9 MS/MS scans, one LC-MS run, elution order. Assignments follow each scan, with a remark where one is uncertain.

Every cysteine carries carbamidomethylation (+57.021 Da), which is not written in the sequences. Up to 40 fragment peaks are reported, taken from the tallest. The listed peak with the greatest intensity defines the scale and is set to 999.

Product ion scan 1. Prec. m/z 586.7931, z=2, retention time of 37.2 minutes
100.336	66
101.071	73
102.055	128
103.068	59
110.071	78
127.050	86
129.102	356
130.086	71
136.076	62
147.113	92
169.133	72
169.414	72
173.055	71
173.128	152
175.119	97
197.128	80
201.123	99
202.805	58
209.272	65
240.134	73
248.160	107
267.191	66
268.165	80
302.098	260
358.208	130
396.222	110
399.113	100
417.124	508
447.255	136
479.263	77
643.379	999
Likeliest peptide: N[Deamidated]GEDIPVAQTK (98%)
Fragment matches: 101.071 [imm Q] | 102.055 [imm E] | 129.102 [y1-H2O+] | 130.086 [y1-NH3+] | 147.113 [y1+] | 169.133 [internal PV-CO] | 173.055 [b2+] | 197.128 [internal PV] | 248.160 [y2+] | 268.165 [internal PVA] | 302.098 [b3+] | 358.208 [y3-H2O+] | 396.222 [internal PVAQ] | 399.113 [b4-H2O+] | 417.124 [b4+] | 447.255 [y4+] | 643.379 [y6+]

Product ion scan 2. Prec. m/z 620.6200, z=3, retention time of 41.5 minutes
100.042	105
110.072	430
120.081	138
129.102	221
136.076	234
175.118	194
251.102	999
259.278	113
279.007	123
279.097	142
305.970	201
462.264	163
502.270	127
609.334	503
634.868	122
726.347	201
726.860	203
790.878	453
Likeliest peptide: DYEVDGRDYHFVTSR selected as M+1 (90%)
Fragment matches: 110.072 [imm H] | 120.081 [imm F] | 136.076 [imm Y] | 175.118 [y1+] | 251.102 [a2+] | 279.097 [b2+] | 462.264 [y4+] | 609.334 [y5+] | 726.347 [y12++] | 790.878 [y13++]

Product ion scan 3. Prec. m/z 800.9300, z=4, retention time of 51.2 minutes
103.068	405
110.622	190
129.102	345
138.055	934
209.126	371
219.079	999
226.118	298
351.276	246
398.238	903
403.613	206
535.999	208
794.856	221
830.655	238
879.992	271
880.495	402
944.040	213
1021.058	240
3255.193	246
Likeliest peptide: AM[Oxidation]AAAAQDKGQVGPGAGPLELEGVKVPLEPGPK selected as M+2 (55%)
Fragment matches: 129.102 [y1-H2O+] | 219.079 [b2+] | 226.118 [b3-CH4SO+] | 398.238 [y4+] | 879.992 [y17++] | 880.495 [y17++ M+1] | 944.040 [y19++] | 1021.058 [y21++]

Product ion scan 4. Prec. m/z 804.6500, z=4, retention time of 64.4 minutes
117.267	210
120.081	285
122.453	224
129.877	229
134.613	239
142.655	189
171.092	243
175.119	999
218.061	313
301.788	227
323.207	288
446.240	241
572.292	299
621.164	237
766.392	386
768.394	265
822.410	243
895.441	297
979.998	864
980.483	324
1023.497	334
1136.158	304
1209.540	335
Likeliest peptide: SRSPGSPVGEGTGSPPKWQIGEQEFEALMR selected as M+1 (60%)
Fragment matches: 120.081 [imm F] | 175.119 [y1+] | 323.207 [internal PPK] | 766.392 [y6+] | 768.394 [b8+] | 895.441 [y7+] | 979.998 [y16++] | 1023.497 [y8+] | 1209.540 [y10+]

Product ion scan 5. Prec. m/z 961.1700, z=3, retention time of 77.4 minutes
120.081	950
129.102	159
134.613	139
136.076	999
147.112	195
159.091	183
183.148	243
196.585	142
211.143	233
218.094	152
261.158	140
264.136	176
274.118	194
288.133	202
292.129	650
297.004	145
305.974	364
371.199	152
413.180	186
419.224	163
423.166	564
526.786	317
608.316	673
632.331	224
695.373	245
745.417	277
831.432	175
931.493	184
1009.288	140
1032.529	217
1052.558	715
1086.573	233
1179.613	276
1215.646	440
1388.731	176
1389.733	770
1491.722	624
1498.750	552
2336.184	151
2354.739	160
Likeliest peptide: NMNVRPLLNYFEPLFTWLKDQNK selected as M+1 (90%)
Fragment matches: 120.081 [imm F] | 129.102 [y1-H2O+] | 136.076 [imm Y] | 147.112 [y1+] | 159.091 [imm W] | 183.148 [internal PL-CO] | 211.143 [internal PL] | 218.094 [a2+] | 261.158 [y2+] | 288.133 [internal TW] | 371.199 [y3-H2O+] | 526.786 [b9++] | 608.316 [b10++] | 632.331 [y5+] | 695.373 [y11++] | 745.417 [y6+] | 931.493 [y7+] | 1032.529 [y8+] | 1052.558 [b9+] | 1179.613 [y9+] | 1215.646 [b10+] | 1389.733 [y11+] | 1491.722 [b12+]

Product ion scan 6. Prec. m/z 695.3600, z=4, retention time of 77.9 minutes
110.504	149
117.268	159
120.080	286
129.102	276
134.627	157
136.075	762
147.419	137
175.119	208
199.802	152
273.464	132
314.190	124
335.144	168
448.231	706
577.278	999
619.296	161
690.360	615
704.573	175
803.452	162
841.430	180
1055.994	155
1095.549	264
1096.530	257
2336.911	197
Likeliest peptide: IDFKDVTYLTEEKVYEILELCR selected as M+2 (90%)
Fragment matches: 120.080 [imm F] | 136.075 [imm Y] | 175.119 [y1+] | 335.144 [y2+] | 448.231 [y3+] | 577.278 [y4+] | 690.360 [y5+] | 803.452 [y6+] | 841.430 [b14++] | 1095.549 [y8+]

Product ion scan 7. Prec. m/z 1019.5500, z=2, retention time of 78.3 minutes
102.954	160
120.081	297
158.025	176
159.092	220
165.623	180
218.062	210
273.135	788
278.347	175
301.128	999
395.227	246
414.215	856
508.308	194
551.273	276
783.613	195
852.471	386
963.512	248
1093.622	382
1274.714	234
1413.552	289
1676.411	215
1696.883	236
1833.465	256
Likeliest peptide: NWLSSWAVLQGSSLLFTK selected as M+1 (90%)
Fragment matches: 120.081 [imm F] | 159.092 [imm W] | 273.135 [a2+] | 301.128 [b2+] | 395.227 [y3+] | 414.215 [b3+] | 508.308 [y4+] | 852.471 [y8+] | 963.512 [y9-NH3+] | 1093.622 [y10+]

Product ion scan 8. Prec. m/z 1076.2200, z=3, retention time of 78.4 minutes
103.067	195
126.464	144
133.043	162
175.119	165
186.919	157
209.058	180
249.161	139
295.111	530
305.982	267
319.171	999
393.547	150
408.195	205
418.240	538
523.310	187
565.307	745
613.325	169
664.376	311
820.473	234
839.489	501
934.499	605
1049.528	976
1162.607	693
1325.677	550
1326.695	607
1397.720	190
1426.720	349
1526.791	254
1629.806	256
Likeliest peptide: DLRVELLGETSIAECLTYLDNGVVFVGSR selected as M+1 (99%)
Fragment matches: 133.043 [imm C(cam)] | 175.119 [y1+] | 319.171 [y3+] | 418.240 [y4+] | 565.307 [y5+] | 613.325 [b5+] | 664.376 [y6+] | 820.473 [y8+] | 839.489 [b7+] | 934.499 [y9+] | 1049.528 [y10+] | 1162.607 [y11+] | 1325.677 [y12+] | 1326.695 [b12+] | 1426.720 [y13+] | 1526.791 [b14+]

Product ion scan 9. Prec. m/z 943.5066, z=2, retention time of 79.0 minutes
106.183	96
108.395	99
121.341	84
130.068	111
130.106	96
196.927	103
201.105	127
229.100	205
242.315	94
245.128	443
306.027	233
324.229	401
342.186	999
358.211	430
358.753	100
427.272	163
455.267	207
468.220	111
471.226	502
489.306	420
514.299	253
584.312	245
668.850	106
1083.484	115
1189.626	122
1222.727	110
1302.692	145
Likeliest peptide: [Delta:H(2)C(2)]-MALELLTQEFGIPIER (40%)
Fragment matches: 130.068 [a1+] | 201.105 [a2+] | 229.100 [b2+] | 324.229 [internal IPI] | 342.186 [b3+] | 471.226 [b4+] | 514.299 [y4+] | 584.312 [b5+] | 1189.626 [y10+] | 1302.692 [y11+]

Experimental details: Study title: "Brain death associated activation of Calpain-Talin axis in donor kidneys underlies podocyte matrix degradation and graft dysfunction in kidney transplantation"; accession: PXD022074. Material from Homo sapiens was analysed. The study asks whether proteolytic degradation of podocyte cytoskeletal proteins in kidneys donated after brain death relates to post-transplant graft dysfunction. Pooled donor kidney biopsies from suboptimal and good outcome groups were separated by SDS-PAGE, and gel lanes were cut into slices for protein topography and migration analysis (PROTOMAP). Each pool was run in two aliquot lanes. Sample details: run type: fraction series; material: kidney cortex biopsy, pooled; fraction: gel slice 07. The peptides result from digestion with trypsin. The measurements were made on Q Exactive HF.